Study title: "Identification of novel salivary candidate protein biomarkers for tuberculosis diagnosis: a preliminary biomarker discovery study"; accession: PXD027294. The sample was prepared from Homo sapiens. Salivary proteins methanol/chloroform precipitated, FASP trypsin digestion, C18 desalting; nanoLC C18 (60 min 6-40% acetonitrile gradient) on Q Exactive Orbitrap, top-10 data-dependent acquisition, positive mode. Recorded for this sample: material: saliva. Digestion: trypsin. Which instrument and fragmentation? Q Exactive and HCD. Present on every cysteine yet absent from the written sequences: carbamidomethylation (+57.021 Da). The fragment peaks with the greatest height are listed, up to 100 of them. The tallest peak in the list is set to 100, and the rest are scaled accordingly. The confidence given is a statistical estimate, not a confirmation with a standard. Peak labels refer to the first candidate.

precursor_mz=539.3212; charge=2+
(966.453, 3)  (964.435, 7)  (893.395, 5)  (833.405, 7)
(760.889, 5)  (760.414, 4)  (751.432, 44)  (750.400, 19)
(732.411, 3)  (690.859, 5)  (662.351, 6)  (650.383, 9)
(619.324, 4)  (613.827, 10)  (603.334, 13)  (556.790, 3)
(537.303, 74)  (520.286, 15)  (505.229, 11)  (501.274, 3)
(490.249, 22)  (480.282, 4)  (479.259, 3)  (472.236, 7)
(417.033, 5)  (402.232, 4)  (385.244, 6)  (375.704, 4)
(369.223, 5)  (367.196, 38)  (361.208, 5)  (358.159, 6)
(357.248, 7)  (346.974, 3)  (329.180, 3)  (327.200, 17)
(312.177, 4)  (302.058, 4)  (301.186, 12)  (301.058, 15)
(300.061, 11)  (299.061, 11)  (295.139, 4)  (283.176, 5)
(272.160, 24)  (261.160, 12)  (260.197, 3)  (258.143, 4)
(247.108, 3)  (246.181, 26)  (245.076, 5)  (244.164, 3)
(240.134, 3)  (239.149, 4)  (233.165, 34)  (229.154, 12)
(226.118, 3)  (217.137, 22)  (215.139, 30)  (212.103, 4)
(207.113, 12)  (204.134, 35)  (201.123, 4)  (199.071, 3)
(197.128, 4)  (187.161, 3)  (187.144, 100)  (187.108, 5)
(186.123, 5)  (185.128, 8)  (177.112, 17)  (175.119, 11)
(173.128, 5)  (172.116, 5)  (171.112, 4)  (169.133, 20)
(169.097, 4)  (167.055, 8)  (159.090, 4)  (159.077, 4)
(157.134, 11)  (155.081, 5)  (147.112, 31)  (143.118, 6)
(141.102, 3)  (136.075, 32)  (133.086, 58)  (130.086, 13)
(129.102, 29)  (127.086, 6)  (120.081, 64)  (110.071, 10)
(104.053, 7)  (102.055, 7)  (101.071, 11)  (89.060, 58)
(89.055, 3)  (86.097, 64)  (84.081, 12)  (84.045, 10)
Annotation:
y_1 +K 147.112
y_2 +G 204.134
y_3 +Y 367.196
y_4 +L 480.282
y_5 +G 537.303
y_6 +L 650.383
y_7 +T 751.432
b_2 +LG 171.112
y_1-H2O 129.102
y_1-NH3 130.086
y_2-H2O 186.123
y_2-NH3 187.108
a_2 143.118
internal-TLG 272.160
internal-TLGL 385.244
Imm-K-NH3 84.081
Imm-L/I 86.097
Imm-Y 136.075
Assignment: LGRTLGLYGK
Assignment confidence: highly likely
Molecular formula: C49H84N14O13
Intensity explained: 32%
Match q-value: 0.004
Source protein: Glutathione S-transferase P (GSTP1, P09211)
Species: Homo sapiens
Precursor neutral mass: 1076.628 Da
Specificity: one end was not made by the enzyme
Residues whose order the peaks leave open: L1-G2